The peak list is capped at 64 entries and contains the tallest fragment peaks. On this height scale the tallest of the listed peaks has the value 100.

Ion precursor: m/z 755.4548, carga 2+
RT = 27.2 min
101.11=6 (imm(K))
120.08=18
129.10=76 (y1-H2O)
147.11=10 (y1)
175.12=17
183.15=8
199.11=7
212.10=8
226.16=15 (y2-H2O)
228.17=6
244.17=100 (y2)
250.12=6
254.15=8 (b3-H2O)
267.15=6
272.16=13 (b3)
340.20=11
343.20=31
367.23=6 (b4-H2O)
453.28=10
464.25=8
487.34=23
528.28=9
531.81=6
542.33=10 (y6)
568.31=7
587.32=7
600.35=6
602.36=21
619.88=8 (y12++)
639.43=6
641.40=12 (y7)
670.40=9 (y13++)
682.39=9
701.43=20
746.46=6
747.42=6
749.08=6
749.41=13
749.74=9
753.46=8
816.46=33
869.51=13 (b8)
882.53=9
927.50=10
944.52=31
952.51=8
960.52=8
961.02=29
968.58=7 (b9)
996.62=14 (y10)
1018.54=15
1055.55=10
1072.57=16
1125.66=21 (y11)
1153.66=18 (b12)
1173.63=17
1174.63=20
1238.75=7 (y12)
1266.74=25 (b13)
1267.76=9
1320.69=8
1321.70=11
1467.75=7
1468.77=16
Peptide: GLTIENKIVGGAIPK (0.99)
Formula: C68H120N18O20
Monoisotopic mass: 1508.8926 Da
Explained intensity: 40%
Bond coverage: 9 of 14
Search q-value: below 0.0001
From protein: Elongation factor G (fusA, B2UMU2)
Species: Akkermansia muciniphila
Residues whose order the peaks leave open: G1-L2, N6-I8, G10-A12
Another precursor seems to contribute: KVDPNKIFFTQQDVDALKR [z=3] - y1 (175.12), b2 (228.17), b3 (343.20), y4 (487.34), y5 (602.36), b6 (682.39), y6 (701.43), y7 (816.46), y8 (944.52), y9 (1072.57), y10 (1173.63), y11 (1320.69), y12 (1467.75)

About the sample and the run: Organism of origin: Akkermansia muciniphila ATCC BAA-835. Cell pellets lysed by sonication in Tris buffer, proteins reduced, alkylated and trypsin digested; peptides analysed by nanoLC-MS/MS on an nLC1000 with an Orbitrap Exploris 480. The sample: strain: MucT (ATCC BAA-835); material: cells; medium: basal medium; treatment: vehicle control; time: 21 h. The protease used was trypsin. The measurements used Orbitrap Exploris 480 as the mass spectrometer and HCD for fragmentation.